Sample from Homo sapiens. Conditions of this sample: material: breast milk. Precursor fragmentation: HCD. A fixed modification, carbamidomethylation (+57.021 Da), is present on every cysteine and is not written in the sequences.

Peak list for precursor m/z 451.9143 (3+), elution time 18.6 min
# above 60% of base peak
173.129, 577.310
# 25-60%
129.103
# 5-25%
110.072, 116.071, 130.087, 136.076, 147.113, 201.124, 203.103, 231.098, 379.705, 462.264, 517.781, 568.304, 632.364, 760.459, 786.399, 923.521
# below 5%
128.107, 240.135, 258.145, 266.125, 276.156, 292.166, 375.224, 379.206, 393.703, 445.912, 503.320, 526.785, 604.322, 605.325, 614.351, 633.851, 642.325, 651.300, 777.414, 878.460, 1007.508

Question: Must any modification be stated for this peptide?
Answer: Yes, the peptide carries deamidation on Q7.

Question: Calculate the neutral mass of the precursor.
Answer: Using (m/z − 1.00728) × 3, the mass is 1352.721 Da.

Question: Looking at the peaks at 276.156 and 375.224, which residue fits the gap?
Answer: Delta = 99.068; match: valine (V) (residue mass 99.068).

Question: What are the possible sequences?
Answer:
- SITEYKQ[+0.9840]KVEK	very high, 99%

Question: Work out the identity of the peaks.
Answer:
129.10	y1-H2O
130.09	y1-NH3
136.08	imm. Y
147.11	y1
173.13	a2
201.12	b2
203.10	int TE-CO
231.10	int TE
258.15	y2-H2O
276.16	y2
292.17	int YK
375.22	y3
445.91	precursor-H2O+++
462.26	y7++
503.32	y4
517.78	y8-H2O++
526.79	y8++
568.30	y9-H2O++
577.31	y9++
614.35	y5-H2O
632.36	y5
633.85	y10++
760.46	y6
923.52	y7

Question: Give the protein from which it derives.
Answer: Beta-casein (CSN2, P05814), residues 28 to 38.

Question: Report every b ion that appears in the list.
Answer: b2.

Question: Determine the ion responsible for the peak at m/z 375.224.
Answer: For m/z 375.224, the assignment is y3: the last 3 residues (VEK), charge 1+.